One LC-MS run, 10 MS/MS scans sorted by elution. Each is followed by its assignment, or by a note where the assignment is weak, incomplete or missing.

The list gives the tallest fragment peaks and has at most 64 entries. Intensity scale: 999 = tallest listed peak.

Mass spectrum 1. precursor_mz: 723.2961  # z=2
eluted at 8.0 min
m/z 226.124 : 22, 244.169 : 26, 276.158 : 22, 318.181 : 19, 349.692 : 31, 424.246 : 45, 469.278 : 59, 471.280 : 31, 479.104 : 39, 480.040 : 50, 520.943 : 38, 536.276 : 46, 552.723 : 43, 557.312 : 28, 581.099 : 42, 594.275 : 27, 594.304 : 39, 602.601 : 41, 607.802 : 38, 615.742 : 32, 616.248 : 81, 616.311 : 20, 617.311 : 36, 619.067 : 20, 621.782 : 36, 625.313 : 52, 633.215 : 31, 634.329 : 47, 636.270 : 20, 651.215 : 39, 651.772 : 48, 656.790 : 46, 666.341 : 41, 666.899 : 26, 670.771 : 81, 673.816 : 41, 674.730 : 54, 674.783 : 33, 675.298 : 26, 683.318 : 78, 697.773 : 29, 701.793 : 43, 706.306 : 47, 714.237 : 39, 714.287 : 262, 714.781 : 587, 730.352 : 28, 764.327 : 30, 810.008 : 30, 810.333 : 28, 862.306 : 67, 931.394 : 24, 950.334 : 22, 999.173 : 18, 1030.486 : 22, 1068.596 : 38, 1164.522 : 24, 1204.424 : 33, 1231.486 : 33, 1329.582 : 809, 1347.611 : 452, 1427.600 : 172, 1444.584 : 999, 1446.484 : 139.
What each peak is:
- y2, 244.169
- y4, 469.278
- b10-H3PO4(2+), 552.723
- y10(2+), 615.742
- b6-H3PO4, 625.313
- y5, 636.270
- parent-H2O(2+), 714.287
- parent-NH3(2+), 714.781
- y7, 810.333
Call: QSPS[+79.9663]RSSS[+79.9663]PQPK
Confidence in the match: 40%
Runners-up: QS[+79.9663]PSRSSS[+79.9663]PQPK [35%]; QSPSRS[+79.9663]SS[+79.9663]PQPK [10%]; QSPSRSS[+79.9663]S[+79.9663]PQPK [5%]
Taxon: Homo sapiens

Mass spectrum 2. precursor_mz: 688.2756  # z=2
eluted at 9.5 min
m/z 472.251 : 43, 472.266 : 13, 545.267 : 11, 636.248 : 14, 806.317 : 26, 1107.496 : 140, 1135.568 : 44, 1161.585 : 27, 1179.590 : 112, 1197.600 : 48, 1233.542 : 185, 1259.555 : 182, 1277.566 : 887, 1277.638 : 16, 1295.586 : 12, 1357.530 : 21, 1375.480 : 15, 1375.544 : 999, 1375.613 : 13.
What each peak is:
- y4, 472.251
- b6, 636.248
- b8-H3PO4, 806.317
- y10, 1107.496
- parent, 1375.544
Call: TS[+79.9663]PGGRTS[+79.9663]PEAR
Confidence in the match: 70%
Runners-up: T[+79.9663]SPGGRTS[+79.9663]PEAR [10%]; TS[+79.9663]PGGRT[+79.9663]SPEAR [10%]
Taxon: Homo sapiens

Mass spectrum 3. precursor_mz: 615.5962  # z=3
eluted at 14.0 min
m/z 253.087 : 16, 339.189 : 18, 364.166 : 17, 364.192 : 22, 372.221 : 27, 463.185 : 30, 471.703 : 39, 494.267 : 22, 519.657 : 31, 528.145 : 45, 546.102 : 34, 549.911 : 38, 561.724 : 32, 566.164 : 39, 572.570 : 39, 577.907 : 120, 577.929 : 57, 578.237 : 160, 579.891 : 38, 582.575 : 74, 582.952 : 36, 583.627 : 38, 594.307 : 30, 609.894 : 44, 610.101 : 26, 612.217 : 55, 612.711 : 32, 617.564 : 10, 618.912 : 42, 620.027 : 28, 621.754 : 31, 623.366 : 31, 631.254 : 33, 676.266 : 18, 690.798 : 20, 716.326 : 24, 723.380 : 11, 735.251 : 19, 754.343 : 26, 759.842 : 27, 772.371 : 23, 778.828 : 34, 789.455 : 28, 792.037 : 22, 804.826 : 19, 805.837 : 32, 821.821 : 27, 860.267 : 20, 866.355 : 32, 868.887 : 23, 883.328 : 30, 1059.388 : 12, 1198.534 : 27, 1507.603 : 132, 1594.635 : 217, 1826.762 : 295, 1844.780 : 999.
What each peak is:
- y3, 364.166
- b5, 494.267
- y14(3+), 577.907
- y14(3+) iso1, 578.237
- y9(2+), 612.217
- y10(2+), 676.266
- y14(2+), 866.355
- y7, 883.328
- y12, 1507.603
- y13, 1594.635
- parent, 1844.780
Call: IHSGVKPY[+79.9663]EC[+57.0215]TEC[+57.0215]GK
Confidence in the match: 99%
Runners-up: nothing close
Precursor mass error: +1.8 ppm

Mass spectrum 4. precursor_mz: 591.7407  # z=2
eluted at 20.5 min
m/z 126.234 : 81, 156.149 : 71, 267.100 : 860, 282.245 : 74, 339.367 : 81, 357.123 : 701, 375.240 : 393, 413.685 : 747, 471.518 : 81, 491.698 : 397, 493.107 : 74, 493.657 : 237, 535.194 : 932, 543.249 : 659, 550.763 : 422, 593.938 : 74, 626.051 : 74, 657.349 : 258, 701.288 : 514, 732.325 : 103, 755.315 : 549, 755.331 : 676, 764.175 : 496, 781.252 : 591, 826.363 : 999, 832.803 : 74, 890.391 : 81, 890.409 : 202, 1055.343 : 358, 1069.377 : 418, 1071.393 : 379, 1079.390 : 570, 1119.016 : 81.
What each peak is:
- b2, 357.123
- y3, 375.240
- y6(2+), 413.685
- y7(2+), 535.194
- y5, 755.331
- y6, 826.363
- y7, 1069.377
Call: LY[+79.9663]AY[+79.9663]HLSR
Confidence in the match: 95%
Runners-up: nothing close
Precursor mass error: -0.3 ppm | Taxon: Homo sapiens

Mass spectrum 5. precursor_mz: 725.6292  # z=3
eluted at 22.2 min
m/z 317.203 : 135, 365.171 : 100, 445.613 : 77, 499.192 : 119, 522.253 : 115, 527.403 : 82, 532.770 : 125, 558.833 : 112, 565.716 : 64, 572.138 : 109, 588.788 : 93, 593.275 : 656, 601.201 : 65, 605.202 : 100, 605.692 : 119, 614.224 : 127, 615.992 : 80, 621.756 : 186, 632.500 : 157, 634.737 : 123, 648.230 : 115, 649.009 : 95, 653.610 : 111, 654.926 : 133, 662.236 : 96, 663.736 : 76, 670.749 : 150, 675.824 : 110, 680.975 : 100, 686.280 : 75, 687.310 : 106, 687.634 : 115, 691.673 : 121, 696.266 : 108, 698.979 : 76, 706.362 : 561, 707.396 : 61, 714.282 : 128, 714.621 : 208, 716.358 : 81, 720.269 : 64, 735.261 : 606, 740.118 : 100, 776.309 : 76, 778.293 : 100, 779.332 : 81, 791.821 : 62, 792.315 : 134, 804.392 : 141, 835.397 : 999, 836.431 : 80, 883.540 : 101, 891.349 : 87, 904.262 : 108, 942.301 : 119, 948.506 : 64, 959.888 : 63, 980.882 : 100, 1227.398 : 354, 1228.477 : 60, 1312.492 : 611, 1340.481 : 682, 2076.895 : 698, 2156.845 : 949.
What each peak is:
- y11(2+), 588.788
- y6, 593.275
- b10-H2O(2+), 605.202
- b10-NH3(2+), 605.692
- b11-H3PO4(2+), 621.756
- b11-NH3(2+), 662.236
- b11(2+), 670.749
- b12-H3PO4(2+), 686.280
- y7, 706.362
- b12(2+), 735.261
- b13(2+), 791.821
- y8, 835.397
- b7, 942.301
- b10, 1227.398
- a11, 1312.492
- b11, 1340.481
Call: TGVHHY[+79.9663]S[+79.9663]GNNIELGTAC[+57.0215]GK
Confidence in the match: 50%
Runners-up: T[+79.9663]GVHHY[+79.9663]SGNNIELGTAC[+57.0215]GK [30%]; T[+79.9663]GVHHYS[+79.9663]GNNIELGTAC[+57.0215]GK [5%]
Taxon: Homo sapiens

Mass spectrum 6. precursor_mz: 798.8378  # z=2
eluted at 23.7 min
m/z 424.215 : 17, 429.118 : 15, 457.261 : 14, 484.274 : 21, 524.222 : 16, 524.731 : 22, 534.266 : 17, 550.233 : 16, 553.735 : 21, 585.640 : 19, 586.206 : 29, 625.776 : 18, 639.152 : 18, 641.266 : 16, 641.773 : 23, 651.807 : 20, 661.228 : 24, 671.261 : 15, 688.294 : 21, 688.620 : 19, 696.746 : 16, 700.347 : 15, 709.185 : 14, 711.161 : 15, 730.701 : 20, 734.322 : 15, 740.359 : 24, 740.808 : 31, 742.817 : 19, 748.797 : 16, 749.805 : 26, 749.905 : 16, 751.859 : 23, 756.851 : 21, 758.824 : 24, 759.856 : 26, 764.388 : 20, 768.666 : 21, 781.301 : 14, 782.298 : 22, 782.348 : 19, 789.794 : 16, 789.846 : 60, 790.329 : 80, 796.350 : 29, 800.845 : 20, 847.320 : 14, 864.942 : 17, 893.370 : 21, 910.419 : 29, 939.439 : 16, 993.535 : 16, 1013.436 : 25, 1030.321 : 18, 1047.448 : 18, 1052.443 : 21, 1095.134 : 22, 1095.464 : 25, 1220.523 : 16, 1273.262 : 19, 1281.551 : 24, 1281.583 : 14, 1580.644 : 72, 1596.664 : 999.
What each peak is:
- y8(2+), 524.222
- b4, 550.233
- y10(2+), 641.266
- y10(2+) iso1, 641.773
- y11(2+), 734.322
- parent-H2O(2+), 789.846
- parent-NH3(2+), 790.329
- y6, 796.350
- y7-NH3, 893.370
- y8, 1047.448
- y10, 1281.551
Call: EWYAHNPY[+79.9663]PSPR
Confidence in the match: 70%
Runners-up: EWYAHNPYPS[+79.9663]PR [20%]

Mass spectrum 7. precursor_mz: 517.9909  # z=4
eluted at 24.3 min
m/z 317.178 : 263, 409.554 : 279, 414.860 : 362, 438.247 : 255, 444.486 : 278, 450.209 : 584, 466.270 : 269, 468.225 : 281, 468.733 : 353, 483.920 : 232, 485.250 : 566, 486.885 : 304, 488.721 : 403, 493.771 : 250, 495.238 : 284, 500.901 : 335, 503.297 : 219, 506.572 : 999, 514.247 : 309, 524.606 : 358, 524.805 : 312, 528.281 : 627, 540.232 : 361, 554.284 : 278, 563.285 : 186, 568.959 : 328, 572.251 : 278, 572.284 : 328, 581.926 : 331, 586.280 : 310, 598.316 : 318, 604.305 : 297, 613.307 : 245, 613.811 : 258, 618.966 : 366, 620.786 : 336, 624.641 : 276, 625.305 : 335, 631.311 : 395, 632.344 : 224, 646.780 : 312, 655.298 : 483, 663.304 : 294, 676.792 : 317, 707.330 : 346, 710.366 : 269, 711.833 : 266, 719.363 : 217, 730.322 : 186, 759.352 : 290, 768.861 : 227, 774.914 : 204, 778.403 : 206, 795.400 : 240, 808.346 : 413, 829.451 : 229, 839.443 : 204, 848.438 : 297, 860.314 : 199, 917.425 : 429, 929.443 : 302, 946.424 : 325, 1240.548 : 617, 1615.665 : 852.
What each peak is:
- y3-NH3, 468.225
- y3, 485.250
- y8(2+), 572.251
- y13(3+), 581.926
- y9(2+), 620.786
- y5, 719.363
- y12-H3PO4(2+), 759.352
- y12(2+), 808.346
- y7-H3PO4, 917.425
- y9, 1240.548
- y12, 1615.665
Call: VPEKPPT[+79.9663]PKES[+79.9663]PHFYR
Confidence in the match: 90%
Runners-up: nothing close
Precursor mass error: +6.0 ppm | Taxon: Homo sapiens

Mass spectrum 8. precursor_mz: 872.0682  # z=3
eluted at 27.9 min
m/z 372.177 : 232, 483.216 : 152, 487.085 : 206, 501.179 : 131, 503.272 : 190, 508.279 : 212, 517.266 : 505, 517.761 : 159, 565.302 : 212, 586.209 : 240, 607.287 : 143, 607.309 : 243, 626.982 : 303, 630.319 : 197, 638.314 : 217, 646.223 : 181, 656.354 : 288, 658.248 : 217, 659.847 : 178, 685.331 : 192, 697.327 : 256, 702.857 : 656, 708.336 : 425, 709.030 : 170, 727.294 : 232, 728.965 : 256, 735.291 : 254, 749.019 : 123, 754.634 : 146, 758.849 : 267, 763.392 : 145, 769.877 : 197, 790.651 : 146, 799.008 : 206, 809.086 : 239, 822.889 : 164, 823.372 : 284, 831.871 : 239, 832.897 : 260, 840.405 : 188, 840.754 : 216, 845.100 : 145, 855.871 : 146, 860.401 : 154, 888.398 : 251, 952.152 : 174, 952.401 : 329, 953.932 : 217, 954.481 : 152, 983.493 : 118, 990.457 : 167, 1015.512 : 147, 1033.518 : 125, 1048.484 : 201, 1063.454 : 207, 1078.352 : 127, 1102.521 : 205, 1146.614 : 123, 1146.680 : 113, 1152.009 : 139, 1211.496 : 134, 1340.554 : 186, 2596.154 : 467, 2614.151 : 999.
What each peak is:
- int(LEE), 372.177
- b9(2+), 517.266
- b10-NH3(2+), 565.302
- y5, 607.287
- b11(2+), 638.314
- b12(2+), 702.857
- y6, 708.336
- b13-NH3(2+), 758.849
- b14-H2O(2+), 822.889
- y7, 823.372
- y8, 952.401
- b16(2+), 953.932
- y9-H3PO4, 983.493
- b9-H2O, 1015.512
- b9, 1033.518
- y9-H2O, 1063.454
- b19(2+), 1102.521
- b10, 1146.614
Call: QLAHQAQQQLEEEEEDTPVS[+79.9663]PK
Confidence in the match: 85%
Runners-up: nothing close
Precursor mass error: +8.9 ppm | Taxon: Homo sapiens

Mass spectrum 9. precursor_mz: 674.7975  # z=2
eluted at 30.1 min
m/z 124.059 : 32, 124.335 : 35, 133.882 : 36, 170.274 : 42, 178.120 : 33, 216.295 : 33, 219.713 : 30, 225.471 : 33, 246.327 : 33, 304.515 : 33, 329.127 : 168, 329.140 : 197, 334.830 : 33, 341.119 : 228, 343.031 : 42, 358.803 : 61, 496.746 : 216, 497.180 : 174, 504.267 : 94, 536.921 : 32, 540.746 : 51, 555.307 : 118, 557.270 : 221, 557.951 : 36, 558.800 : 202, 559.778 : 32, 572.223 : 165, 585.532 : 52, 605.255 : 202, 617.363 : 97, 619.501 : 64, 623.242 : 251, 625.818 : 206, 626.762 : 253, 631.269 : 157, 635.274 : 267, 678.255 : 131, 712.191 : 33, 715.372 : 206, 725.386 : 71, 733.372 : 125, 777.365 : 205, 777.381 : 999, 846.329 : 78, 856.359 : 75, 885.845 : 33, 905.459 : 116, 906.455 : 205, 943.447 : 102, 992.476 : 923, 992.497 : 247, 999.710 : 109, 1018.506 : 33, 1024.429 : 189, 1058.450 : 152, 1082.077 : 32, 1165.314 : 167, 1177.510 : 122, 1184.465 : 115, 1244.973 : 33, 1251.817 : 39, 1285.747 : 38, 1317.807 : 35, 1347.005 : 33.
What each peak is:
- a2, 329.127
- y8(2+), 496.746
- y4, 504.267
- b4, 572.223
- parent-H3PO4(2+), 625.818
- y6, 777.381
- y8, 992.476
- b9-H2O, 1184.465
Call: Y[+79.9663]ISQC[+57.0215]IDEIK
Confidence in the match: 80%
Runners-up: nothing close

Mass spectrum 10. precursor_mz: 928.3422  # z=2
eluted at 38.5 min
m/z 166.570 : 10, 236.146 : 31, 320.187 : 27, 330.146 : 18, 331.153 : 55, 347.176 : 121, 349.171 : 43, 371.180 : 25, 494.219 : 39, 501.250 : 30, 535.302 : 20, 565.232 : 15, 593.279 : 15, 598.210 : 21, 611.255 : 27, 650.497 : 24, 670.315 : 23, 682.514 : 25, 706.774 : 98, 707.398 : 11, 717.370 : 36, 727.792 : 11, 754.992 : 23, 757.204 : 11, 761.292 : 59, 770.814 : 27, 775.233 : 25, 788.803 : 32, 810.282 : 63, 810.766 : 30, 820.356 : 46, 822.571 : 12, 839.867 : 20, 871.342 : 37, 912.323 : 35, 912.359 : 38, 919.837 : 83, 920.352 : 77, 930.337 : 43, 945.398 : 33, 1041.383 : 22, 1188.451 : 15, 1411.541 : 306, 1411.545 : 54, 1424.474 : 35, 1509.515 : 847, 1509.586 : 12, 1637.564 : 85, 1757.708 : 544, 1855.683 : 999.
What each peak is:
- b3-NH3, 330.146
- b3, 347.176
- b5, 501.250
- y12-H2O(2+), 810.282
- y12-NH3(2+), 810.766
- y6, 912.323
- parent-NH3(2+), 919.837
- y7, 1041.383
- y8, 1188.451
- y11-H3PO4, 1411.541
- y11, 1509.515
- y12, 1637.564
- parent, 1855.683
Call: FAQPGS[+79.9663]FEY[+79.9663]EYAMR
Confidence in the match: 50%
Runners-up: FAQPGS[+79.9663]FEYEY[+79.9663]AMR [40%]
Taxon: Homo sapiens

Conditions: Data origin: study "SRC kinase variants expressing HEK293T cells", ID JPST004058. Species: Homo sapiens. Sample details: strain: HEK293T; material: cell lysate; extract: TiO2 phosphopeptide enrichment. Protein digestion was performed with trypsin.